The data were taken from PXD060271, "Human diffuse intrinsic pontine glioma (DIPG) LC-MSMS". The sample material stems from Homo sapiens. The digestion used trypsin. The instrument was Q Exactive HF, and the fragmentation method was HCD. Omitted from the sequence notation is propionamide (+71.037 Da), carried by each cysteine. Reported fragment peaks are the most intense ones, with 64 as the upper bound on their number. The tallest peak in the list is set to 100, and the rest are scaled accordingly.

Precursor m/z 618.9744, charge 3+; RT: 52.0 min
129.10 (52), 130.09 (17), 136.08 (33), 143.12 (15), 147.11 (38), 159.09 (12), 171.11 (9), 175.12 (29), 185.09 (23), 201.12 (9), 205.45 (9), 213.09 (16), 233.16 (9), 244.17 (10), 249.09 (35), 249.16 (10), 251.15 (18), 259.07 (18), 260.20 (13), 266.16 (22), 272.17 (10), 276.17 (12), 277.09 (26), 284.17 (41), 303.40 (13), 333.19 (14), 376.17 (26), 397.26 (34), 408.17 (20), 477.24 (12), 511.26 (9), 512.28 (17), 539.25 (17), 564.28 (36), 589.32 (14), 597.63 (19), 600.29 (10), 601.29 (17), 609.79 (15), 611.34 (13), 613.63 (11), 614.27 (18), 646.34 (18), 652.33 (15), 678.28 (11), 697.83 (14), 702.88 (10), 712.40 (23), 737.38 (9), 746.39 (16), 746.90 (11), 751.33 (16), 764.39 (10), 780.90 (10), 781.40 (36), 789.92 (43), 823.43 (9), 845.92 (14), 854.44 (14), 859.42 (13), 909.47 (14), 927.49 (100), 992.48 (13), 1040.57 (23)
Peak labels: 129.10: y1-H2O | 130.09: y1-NH3 | 147.11: y1 | 201.12: internal SI | 213.09: b2-CH4SO | 249.09: a2 | 251.15: internal HI | 259.07: b2-H2O | 266.16: y2-H2O | 277.09: b2 | 284.17: y2 | 397.26: y3 | 408.17: b7(2+) | 512.28: y4 | 589.32: y10(2+) | 597.63: precursor-CH4SO(3+) | 611.34: y5 | 614.27: b11-NH3(2+) | 646.34: y11(2+) | 678.28: b6 | 702.88: y12(2+) | 712.40: y6 | 737.38: y13-H2O(2+) | 751.33: b7-CH4SO | 780.90: y14-H2O(2+) | 781.40: y14-NH3(2+) | 789.92: y14(2+) | 823.43: y7-NH3 | 845.92: y15-NH3(2+) | 854.44: y15(2+) | 909.47: y8-H2O | 927.49: y8 | 1040.57: y9
Interpretation: M(ox)ESSINHISQTVDIHK [very high, 99%]
Mods: oxidation on M1 | Elemental formula: C77H127N23O28S | Calculated monoisotopic mass: 1853.8942 Da | Precursor mass error: +3.9 ppm | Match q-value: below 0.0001 | Observed mass: 1853.901 Da